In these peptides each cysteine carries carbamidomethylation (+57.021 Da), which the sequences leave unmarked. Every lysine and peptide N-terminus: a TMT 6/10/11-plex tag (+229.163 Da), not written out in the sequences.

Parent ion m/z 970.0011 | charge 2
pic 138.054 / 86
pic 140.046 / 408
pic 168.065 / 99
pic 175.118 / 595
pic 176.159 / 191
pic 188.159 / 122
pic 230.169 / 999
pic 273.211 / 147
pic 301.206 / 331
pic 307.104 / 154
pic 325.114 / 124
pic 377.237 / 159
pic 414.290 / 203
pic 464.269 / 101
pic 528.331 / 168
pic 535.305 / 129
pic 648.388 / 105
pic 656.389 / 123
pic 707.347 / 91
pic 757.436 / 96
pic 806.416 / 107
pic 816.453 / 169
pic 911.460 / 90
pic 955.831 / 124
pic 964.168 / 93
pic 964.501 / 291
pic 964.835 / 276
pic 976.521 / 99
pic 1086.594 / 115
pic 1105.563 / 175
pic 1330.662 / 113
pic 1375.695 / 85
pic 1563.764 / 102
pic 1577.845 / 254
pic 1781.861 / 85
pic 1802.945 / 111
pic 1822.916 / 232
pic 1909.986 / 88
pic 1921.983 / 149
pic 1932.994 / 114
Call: FSALEGSSDAELQTVR 0.90
Modified residues: only the fixed ones
Elemental formula: C80[13C]4H136N21[15N]O30
Theoretical neutral mass: 1937.9897 Da
Bonds covered: 6 of 15
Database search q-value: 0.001
Protein: Major facilitator superfamily (MFS) profile domain-containing protein (NEMVEDRAFT_v1g177762, A7RGX9)
Location: 286-301
Species: Nematostella vectensis
Ions assigned: 175.12 [y1], 230.17 [tag ion], 377.24 [b1], 464.27 [b2], 535.31 [b3], 648.39 [b4], 816.45 [y7]

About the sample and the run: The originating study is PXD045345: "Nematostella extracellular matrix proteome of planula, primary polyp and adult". The specimen is from Nematostella vectensis. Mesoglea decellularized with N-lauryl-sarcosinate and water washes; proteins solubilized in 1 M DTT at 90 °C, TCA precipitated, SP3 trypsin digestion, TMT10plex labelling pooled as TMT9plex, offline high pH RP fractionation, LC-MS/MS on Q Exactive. Sample details: material: decellularized mesoglea (extracellular matrix). Enzyme: trypsin. Acquisition instrument: Q Exactive.